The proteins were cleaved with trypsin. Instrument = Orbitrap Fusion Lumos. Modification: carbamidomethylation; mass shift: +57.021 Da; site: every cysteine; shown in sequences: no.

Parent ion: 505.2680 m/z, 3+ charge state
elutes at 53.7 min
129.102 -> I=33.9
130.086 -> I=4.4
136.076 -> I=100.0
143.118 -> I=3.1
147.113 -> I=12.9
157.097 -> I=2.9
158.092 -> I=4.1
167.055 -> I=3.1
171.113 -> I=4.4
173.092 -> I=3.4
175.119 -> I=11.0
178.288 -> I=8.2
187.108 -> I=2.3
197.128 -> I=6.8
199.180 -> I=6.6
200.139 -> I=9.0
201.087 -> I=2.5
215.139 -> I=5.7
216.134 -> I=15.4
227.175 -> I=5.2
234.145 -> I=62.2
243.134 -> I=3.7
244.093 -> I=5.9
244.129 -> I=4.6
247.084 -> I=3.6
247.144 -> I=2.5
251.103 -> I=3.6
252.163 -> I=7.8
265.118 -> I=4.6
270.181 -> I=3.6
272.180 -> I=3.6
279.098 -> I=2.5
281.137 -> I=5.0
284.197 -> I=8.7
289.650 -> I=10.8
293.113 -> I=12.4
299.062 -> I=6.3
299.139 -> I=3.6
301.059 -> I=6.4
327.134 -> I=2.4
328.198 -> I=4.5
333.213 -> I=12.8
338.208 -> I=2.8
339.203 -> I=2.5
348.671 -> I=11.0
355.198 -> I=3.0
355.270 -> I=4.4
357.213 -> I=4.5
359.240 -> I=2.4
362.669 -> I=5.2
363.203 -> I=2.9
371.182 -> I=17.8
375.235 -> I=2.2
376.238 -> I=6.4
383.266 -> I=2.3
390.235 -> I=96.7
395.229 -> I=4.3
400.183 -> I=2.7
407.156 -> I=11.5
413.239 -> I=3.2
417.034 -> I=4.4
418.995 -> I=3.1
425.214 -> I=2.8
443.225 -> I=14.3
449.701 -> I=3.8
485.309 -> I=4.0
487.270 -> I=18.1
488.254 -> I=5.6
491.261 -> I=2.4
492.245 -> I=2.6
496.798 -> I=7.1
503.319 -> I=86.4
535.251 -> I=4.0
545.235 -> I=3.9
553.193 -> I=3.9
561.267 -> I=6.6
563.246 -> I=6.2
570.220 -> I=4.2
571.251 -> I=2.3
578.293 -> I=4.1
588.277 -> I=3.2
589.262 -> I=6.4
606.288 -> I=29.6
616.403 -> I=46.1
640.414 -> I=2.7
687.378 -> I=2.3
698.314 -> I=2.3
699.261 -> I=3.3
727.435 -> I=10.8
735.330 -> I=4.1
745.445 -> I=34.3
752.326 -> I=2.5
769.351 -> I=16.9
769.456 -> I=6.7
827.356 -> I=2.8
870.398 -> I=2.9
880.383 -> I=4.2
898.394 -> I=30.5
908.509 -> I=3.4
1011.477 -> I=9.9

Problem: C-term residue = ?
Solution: Residue: lysine (K).

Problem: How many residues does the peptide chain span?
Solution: A total of 13 residues.

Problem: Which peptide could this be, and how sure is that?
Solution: AKQDYYEILGVSK
Estimated probability: 0.99

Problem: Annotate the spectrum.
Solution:
| m/z | ion |
|---|---|
| 136.08 | Y immonium |
| 390.24 | y4 |
| 503.32 | y5 |
| 234.15 | y2 |
| 616.40 | y6 |
| 745.45 | y7 |
| 129.10 | y1-H2O |
| 898.39 | b7 |
| 606.29 | b5 |
| 769.35 | b6 |
| 216.13 | y2-H2O |
| 443.23 | b4 |
| 147.11 | y1 |
| 333.21 | y3 |
| 293.11 | int. YE |
| 407.16 | int. QDY |
| 727.44 | y7-H2O |
| 1011.48 | b8 |
| 200.14 | b2 |
| 284.20 | int. ILG |
| 252.16 | y5^2 |
| 199.18 | int. IL-CO |
| 589.26 | b5-NH3 |
| 244.09 | int. QD |
| 215.14 | int. EI-CO |
| 227.18 | int. IL |
| 244.13 | int. GVS |
| 265.12 | int. YE-CO |
| 328.20 | b3 |
| 357.21 | int. LGVS |
| 171.11 | int. LG |
| 130.09 | y1-NH3 |
| 570.22 | int. QDYY |
| 880.38 | b7-H2O |
| 578.29 | a5 |
| 485.31 | y5-H2O |
| 535.25 | int. KQDY |
| 449.70 | b7^2 |
| 243.13 | int. EI |
| 251.10 | int. DY-CO |
| 299.14 | int. YY-CO |
| 270.18 | int. LGV |
| 908.51 | y8 |
| 413.24 | int. EILG |
| 588.28 | b5-H2O |
| 143.12 | int. LG-CO |
| 157.10 | int. GV |
| 870.40 | a7 |
| 425.21 | b4-H2O |
| 279.10 | int. DY |
| 752.33 | b6-NH3 |
| 327.13 | int. YY |
| 187.11 | y4-NH3^2 |
| 383.27 | int. ILGV |

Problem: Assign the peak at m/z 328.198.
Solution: m/z 328.198 is labelled b3, which refers to the first 3 residues (AKQ), charge 1+.

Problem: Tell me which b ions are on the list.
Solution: b2, b3, b4, b5, b6, b7 and b8.

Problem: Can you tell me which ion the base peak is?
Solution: The peak at m/z 136.076 comes from Y immonium, that is, the immonium ion of tyrosine.

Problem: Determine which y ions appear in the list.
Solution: y1, y2, y3, y4, y5, y6, y7 and y8.